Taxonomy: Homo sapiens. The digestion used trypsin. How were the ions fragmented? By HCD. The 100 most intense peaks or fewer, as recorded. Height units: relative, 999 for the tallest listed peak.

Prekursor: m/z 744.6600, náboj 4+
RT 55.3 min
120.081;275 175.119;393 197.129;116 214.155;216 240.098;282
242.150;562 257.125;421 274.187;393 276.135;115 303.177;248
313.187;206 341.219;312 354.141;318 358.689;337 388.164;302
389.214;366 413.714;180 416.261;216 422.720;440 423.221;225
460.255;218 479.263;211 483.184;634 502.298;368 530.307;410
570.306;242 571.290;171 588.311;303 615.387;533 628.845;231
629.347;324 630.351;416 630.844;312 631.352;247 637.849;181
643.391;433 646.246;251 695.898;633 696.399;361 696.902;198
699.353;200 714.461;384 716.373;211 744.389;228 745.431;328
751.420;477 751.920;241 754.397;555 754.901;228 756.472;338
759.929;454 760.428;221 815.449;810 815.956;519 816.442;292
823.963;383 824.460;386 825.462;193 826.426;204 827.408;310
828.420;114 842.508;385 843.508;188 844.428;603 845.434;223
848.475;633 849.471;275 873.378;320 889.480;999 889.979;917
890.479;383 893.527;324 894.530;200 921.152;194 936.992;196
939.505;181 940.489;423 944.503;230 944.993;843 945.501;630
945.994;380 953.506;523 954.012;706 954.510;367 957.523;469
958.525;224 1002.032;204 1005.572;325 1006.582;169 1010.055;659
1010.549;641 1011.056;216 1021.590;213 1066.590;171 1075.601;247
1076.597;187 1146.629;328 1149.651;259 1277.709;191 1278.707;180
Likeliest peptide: QLAFQQQLLQMQQLQQQHLLNLQR
Confidence: very strong, 99%
Modified residues: none
Elemental formula: C130H215N41O37S
Monoisotopic mass: 2974.5923 Da
Precursor error: +6.2 ppm
Peak identities: 889.480 y14²⁺; 889.979 y14²⁺ iso1; 944.993 y15-NH3²⁺; 815.449 y13-NH3²⁺; 954.012 y15²⁺ iso1; 1010.055 y16²⁺; 1010.549 y16²⁺ iso1; 695.898 y11²⁺; 945.501 y15-NH3²⁺ iso1; 844.428 b7; 242.150 b2; 953.506 y15²⁺; 815.956 y13-NH3²⁺ iso1; 751.420 y12-NH3²⁺; 957.523 b8; 759.929 y12²⁺; 643.391 y5; 940.489 b8-NH3; 257.125 internal QQ; 530.307 y4; 175.119 y1; 824.460 y13²⁺ iso1; 890.479 y14²⁺ iso2; 823.963 y13²⁺; 954.510 y15²⁺ iso2; 696.399 y11²⁺ iso1; 756.472 y6; 893.527 y7; 341.219 internal LLN; 630.844 y10-NH3²⁺; 827.408 b7-NH3; 588.311 b5; 388.164 internal QMQ; 816.442 a7; 120.081 Imm-F; 1149.651 y9; 303.177 y2; 631.352 y10-NH3²⁺ iso1; 570.306 b5-H2O; 751.920 y12-NH3²⁺ iso1; 958.525 b8 iso1; 845.434 b7 iso1; 760.428 y12²⁺ iso1; 460.255 b4; 214.155 a2; 416.261 y3; 1011.056 y16²⁺ iso2; 1021.590 y8; 716.373 b6; 313.187 b3; 826.426 b7-H2O; 894.530 y7 iso1; 699.353 b6-NH3; 696.902 y11²⁺ iso2; 1277.709 y10; 939.505 b8-H2O; 1278.707 y10 iso1; 1066.590 y17²⁺; 571.290 b5-NH3; 276.135 internal FQ